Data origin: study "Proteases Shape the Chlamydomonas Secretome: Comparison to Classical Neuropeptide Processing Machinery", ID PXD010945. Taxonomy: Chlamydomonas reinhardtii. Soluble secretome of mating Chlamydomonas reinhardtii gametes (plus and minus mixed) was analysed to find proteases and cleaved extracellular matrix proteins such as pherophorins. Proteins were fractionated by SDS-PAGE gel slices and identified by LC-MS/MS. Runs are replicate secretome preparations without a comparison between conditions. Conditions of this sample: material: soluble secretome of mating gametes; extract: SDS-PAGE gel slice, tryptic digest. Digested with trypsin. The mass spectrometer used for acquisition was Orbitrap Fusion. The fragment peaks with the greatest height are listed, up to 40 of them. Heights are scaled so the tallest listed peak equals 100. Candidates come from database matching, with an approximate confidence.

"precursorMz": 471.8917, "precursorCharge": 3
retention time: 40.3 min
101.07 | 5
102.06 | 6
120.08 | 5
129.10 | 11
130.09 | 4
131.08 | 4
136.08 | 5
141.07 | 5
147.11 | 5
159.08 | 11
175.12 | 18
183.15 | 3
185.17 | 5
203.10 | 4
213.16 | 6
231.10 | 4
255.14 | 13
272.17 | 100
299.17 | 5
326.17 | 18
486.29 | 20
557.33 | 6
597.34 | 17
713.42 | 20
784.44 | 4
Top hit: TEQGEGGSAPLDPR (fairly confident, 90%)
Mods: none
Chemical formula: C57H92N18O24
Calculated mass: 1412.6532 Da
Bonds covered: 4 of 13
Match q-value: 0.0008
Measured neutral mass: 1412.653 Da
Order not fixed by the main ion series: T1-E2, Q3-A9, P10-D12
Peaks accounted for: imm(Q) at 101.07 | imm(E) at 102.06 | SA-CO internal at 131.08 | SA-H2O internal at 141.07 | SA internal at 159.08 | y1 at 175.12 | a2 at 203.10 | b2 at 231.10 | y2-NH3 at 255.14 | y2 at 272.17 | y5^2+ at 299.17 | PLD internal at 326.17 | y5 at 597.34